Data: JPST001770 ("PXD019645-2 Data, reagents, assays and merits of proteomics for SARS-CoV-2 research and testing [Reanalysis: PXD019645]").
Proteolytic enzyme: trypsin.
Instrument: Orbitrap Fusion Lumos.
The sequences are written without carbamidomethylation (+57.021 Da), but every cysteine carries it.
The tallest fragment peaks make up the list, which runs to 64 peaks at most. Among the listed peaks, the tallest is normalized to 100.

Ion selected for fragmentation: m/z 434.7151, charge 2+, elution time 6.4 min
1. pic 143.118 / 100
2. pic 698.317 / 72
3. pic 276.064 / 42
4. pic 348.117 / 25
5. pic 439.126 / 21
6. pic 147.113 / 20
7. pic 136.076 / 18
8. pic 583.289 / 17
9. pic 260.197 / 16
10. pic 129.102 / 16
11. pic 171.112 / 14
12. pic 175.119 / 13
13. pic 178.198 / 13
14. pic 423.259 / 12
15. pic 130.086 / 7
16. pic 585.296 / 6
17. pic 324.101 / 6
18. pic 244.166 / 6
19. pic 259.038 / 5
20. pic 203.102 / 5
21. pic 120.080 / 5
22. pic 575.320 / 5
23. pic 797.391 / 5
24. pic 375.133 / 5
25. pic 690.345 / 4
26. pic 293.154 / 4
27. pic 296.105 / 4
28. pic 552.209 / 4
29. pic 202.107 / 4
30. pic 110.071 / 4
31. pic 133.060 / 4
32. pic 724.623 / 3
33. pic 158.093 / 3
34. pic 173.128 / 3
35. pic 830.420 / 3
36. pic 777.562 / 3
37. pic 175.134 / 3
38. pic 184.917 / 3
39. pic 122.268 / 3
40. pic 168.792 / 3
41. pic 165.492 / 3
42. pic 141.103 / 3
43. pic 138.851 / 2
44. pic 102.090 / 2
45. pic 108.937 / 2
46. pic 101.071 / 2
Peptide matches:
1) AVDCYLK | 99%
PTMs: only the fixed ones | Formula: C38H61N9O12S | Calculated mass: 867.4160 Da | Precursor mass error: -0.5 ppm | Explained intensity: 73% | Cleavages seen: 6 of 6 | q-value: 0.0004 | Precursor neutral mass: 867.416 Da | Residues whose order the peaks leave open: none
Interpreted peaks:
ion	m/z
y(1)-H2O	129.102
y(1)-NH3	130.086
imm. Y	136.076
a(2)	143.118
y(1)	147.113
b(2)	171.112
y(2)	260.197
int. DC	276.064
int. CY-CO	296.105
int. CY	324.101
int. VDC	375.133
y(3)	423.259
int. DCY	439.126
int. DCYL	552.209
y(4)	583.289
y(5)	698.317
y(6)	797.391